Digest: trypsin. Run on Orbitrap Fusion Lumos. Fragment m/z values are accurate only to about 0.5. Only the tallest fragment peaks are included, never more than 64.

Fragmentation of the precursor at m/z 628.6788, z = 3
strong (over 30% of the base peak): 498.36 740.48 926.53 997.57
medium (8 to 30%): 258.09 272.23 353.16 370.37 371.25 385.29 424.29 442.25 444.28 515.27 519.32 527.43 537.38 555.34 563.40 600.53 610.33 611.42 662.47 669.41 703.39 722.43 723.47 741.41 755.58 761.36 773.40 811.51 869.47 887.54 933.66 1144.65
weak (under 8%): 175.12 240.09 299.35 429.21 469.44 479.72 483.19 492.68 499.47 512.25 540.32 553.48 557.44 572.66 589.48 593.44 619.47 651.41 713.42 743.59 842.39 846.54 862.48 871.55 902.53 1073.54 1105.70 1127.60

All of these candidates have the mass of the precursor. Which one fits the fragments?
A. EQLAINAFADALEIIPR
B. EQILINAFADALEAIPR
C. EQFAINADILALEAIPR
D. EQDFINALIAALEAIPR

A, peptide EQLAINAFADALEIIPR. The matched b and y ions number 18 for A, 6 for B, 10 for C and 4 for D.

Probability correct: 98%
Identified fragments: 175.12: y_1; 240.09: b_2-H2O; 258.09: b_2; 272.23: y_2; 353.16: b_3-H2O; 371.25: b_3; 385.29: y_3; 424.29: b_4-H2O; 442.25: b_4; 444.28: b_8++; 479.72: b_9++; 498.36: y_4; 537.38: b_10++ or b_5-H2O; 555.34: b_5; 610.33: y_5-NH3; 651.41: b_6-H2O; 669.41: b_6; 740.48: y_6; 741.41: y_6 isotope; 811.51: y_7; 846.54: b_16-H2O++; 887.54: b_8; 926.53: y_8; 997.57: y_9; 1073.54: b_10; 1144.65: y_10 or b_11